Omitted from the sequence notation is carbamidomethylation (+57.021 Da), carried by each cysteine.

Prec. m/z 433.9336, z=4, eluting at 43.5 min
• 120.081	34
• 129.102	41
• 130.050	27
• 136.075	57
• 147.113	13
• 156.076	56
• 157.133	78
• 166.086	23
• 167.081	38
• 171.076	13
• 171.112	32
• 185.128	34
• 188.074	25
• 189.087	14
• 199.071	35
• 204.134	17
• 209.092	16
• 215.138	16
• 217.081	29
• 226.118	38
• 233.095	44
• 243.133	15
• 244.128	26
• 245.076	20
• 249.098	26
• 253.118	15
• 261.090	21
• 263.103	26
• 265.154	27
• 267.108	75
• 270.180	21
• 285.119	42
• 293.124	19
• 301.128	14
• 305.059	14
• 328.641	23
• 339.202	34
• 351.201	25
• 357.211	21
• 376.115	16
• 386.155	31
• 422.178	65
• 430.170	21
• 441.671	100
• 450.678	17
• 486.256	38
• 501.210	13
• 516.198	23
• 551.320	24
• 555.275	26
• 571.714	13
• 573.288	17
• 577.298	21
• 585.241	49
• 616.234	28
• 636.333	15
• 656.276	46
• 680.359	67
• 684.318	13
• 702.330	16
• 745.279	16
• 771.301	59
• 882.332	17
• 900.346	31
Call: DKLESEMEDAYHEH (prob. 99%)
Formula: C72H105N19O29S
Source protein: Splicing factor, proline- and glutamine-rich (SFPQ, P23246)
Observed mass: 1731.705 Da
Residues whose order the peaks leave open: D1-K2
Peaks accounted for:
• 120.081	34 n/a
• 129.102	41 n/a
• 130.050	27 n/a
• 136.075	57 imm. Y
• 147.113	13 n/a
• 156.076	56 y1
• 157.133	78 n/a
• 166.086	23 n/a
• 167.081	38 n/a
• 171.076	13 n/a
• 171.112	32 n/a
• 185.128	34 n/a
• 188.074	25 n/a
• 189.087	14 internal ES-CO
• 199.071	35 internal ES-H2O
• 204.134	17 n/a
• 209.092	16 n/a
• 215.138	16 internal LE-CO
• 217.081	29 internal ES
• 226.118	38 b2-H2O
• 233.095	44 internal EM-CO
• 243.133	15 internal LE
• 244.128	26 b2
• 245.076	20 internal ED
• 249.098	26 n/a
• 253.118	15 n/a
• 261.090	21 internal EM
• 263.103	26 n/a
• 265.154	27 n/a
• 267.108	75 y2-H2O
• 270.180	21 n/a
• 285.119	42 y2
• 293.124	19 y4²⁺
• 301.128	14 internal YH
• 305.059	14 n/a
• 328.641	23 y5²⁺
• 339.202	34 b3-H2O
• 351.201	25 n/a
• 357.211	21 b3
• 376.115	16 internal MED
• 386.155	31 y6²⁺
• 422.178	65 y3
• 430.170	21 internal YHE
• 441.671	100 y7-H2O²⁺
• 450.678	17 y7²⁺
• 486.256	38 b4
• 501.210	13 internal AYHE
• 516.198	23 y8²⁺
• 551.320	24 n/a
• 555.275	26 b5-H2O
• 571.714	13 y9-H2O²⁺
• 573.288	17 b5
• 577.298	21 n/a
• 585.241	49 y4
• 616.234	28 n/a
• 636.333	15 n/a
• 656.276	46 y5
• 680.359	67 n/a
• 684.318	13 b6-H2O
• 702.330	16 b6
• 745.279	16 n/a
• 771.301	59 y6
• 882.332	17 y7-H2O
• 900.346	31 y7

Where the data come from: Source species: Homo sapiens. Sample details: strain: K562; treatment: none (nuclear proteome); extract: nuclear extract, FASP digest; method: label-free, SAX fractionation; fraction: SAX pH 3. Fragmentation type: HCD.